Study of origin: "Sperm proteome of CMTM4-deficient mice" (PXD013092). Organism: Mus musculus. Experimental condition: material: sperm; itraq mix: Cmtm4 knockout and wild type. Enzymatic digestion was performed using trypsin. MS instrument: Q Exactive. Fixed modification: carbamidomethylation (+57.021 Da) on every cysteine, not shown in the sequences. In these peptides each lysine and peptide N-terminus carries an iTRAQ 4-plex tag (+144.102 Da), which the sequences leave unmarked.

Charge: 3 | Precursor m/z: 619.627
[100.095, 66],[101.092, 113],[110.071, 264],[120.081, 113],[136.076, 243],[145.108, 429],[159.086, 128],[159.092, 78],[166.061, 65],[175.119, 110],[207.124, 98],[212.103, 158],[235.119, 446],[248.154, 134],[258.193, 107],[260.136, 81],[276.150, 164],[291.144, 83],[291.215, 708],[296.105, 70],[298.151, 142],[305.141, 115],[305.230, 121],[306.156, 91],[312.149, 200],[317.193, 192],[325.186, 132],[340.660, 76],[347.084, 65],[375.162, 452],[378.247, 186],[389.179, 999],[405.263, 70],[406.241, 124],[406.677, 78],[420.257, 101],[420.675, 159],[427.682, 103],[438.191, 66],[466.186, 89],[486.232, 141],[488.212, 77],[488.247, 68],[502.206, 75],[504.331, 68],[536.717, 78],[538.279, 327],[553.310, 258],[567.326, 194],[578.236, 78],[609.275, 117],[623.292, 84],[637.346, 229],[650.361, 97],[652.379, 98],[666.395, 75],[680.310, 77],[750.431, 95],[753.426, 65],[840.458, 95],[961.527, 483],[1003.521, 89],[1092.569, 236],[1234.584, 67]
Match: none found
Precursor neutral mass: 1855.859 Da